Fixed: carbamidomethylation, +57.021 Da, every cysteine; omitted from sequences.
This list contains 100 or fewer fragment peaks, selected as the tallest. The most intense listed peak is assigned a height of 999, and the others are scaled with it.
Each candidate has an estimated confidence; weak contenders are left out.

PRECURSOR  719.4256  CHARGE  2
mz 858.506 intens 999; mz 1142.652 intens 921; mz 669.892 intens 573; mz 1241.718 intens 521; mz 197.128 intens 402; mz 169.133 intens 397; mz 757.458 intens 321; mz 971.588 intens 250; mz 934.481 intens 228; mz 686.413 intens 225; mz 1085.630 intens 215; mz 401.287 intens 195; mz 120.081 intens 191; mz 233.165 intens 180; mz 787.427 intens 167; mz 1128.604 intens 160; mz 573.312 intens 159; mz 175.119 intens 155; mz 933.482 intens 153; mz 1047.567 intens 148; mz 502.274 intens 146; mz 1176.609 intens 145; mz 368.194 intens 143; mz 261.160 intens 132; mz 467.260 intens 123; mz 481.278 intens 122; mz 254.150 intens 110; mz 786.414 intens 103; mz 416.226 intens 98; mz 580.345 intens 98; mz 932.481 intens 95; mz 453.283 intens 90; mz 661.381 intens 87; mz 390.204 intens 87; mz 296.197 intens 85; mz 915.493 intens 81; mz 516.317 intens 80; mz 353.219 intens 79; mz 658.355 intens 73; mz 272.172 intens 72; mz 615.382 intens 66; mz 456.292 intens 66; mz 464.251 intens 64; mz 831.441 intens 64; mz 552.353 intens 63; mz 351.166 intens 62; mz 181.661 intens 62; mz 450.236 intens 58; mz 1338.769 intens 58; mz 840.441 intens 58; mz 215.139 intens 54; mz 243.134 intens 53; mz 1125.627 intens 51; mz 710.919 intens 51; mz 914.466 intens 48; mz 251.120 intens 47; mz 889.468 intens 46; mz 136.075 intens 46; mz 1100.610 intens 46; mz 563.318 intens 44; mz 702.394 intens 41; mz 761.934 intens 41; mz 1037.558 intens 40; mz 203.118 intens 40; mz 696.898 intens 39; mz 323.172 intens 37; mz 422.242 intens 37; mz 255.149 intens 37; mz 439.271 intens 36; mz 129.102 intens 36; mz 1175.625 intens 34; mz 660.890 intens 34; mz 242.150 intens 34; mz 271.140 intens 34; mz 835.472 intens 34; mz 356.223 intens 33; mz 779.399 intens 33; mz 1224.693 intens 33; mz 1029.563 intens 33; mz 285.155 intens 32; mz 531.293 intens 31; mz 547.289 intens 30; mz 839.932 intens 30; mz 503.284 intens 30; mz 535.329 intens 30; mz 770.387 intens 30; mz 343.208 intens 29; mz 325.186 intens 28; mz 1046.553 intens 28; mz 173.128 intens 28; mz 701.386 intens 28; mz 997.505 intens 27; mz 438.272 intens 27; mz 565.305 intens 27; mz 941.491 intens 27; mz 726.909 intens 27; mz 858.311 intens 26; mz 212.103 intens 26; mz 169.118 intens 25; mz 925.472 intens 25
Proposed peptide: VPVGNITAAVDLLR - 0.99
PTMs: none | Monoisotopic mass: 1436.8351 Da | Explained intensity: 61% | Cleavages seen: 12 of 13 | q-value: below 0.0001 | Source protein: Putative succinyl-diaminopimelate desuccinylase DapE (dapE, P9WHS9) | Species: Mycobacterium tuberculosis | Precursor neutral mass: 1436.837 Da
Marked peaks: [(169.133, "a2"), (175.119, "y1"), (197.128, "b2"), (215.139, "IT internal"), (242.150, "AAV internal"), (254.150, "PVG internal"), (271.140, "VGN internal"), (285.155, "GNI internal"), (296.197, "b3"), (353.219, "b4"), (368.194, "PVGN internal"), (401.287, "y3"), (450.236, "b5-NH3"), (467.260, "b5"), (481.278, "PVGNI internal"), (516.317, "y4"), (552.353, "a6"), (563.318, "b6-NH3"), (580.345, "b6"), (615.382, "y5"), (660.890, "y13-H2O++"), (661.381, "y13-NH3++"), (669.892, "y13++"), (686.413, "y6"), (710.919, "precursor-NH3++"), (757.458, "y7"), (858.506, "y8"), (971.588, "y9"), (1037.558, "b11"), (1085.630, "y10"), (1125.627, "y11-NH3"), (1142.652, "y11"), (1224.693, "y12-NH3"), (1241.718, "y12"), (1338.769, "y13")]
Probable second peptide in the scan: FLELFQSDLAPR, 2+, precursor 718.38. Ions: b2 261.160, y2 272.172, y3 343.208, b3 390.204, y4 456.292, b4 503.284, y6 658.355, y7 786.414, y8 933.482

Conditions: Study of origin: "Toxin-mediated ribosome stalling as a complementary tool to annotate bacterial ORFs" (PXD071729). The sample was obtained from Mycobacterium tuberculosis H37Rv. Cleaved with trypsin. Analysis was carried out on Orbitrap Eclipse.